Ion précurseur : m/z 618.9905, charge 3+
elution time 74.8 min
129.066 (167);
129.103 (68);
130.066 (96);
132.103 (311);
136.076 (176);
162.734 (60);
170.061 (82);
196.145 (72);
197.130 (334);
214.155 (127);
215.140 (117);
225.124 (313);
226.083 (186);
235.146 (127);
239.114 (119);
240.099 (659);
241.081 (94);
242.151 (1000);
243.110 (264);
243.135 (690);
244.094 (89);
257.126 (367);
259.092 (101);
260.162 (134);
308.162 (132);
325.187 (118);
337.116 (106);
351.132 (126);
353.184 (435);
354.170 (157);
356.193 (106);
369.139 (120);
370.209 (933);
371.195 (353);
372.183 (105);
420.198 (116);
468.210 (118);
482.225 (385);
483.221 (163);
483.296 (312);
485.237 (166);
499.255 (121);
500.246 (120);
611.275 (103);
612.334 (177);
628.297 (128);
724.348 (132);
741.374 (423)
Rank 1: IQQIEELENQLEQQL, 99%
Formula: C79H131N21O30; Calculated monoisotopic mass: 1853.9371 Da; Intensity explained: 63%; Cleavages seen: 7 of 14; Protein match: PH domain-containing protein DDB_G0275795 (DDB_G0275795, Q1ZXL0); Location: 710-724; Precursor neutral mass: 1853.950 Da
Identified fragments: 132.10 [y1] | 260.16 [y2] | 242.15 [b2] | 370.21 [b3] | 483.30 [b4] | 612.33 [b5] | 741.37 [b6] | 243.14 [y2-NH3] | 371.20 [y3-NH3] | 499.26 [y4-H2O] | 225.12 [b2-NH3] | 353.18 [b3-NH3] | 724.35 [b6-NH3] | 214.16 [a2] | 226.08 [internal-EN-H2O] | 241.08 [internal-EE-H2O] | 243.11 [internal-NQ] | 244.09 [internal-EN] | 257.13 [internal-QQ] | 259.09 [internal-EE] | 356.19 [internal-NQL] | 485.24 [internal-LENQ]

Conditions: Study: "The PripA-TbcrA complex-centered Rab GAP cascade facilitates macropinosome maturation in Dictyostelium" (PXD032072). Sample source (organism): Dictyostelium discoideum. The study identifies the PripA-TbcrA complex acting as a Rab GAP cascade during macropinosome maturation in Dictyostelium. Proteins bound to PripA-GFP were pulled down with anti-GFP beads, separated by SDS-PAGE, and each lane was cut into three slices for LC-MS/MS. The peptides come from proteins digested with trypsin. The instrument in this experiment was Q Exactive; ions were fragmented by HCD.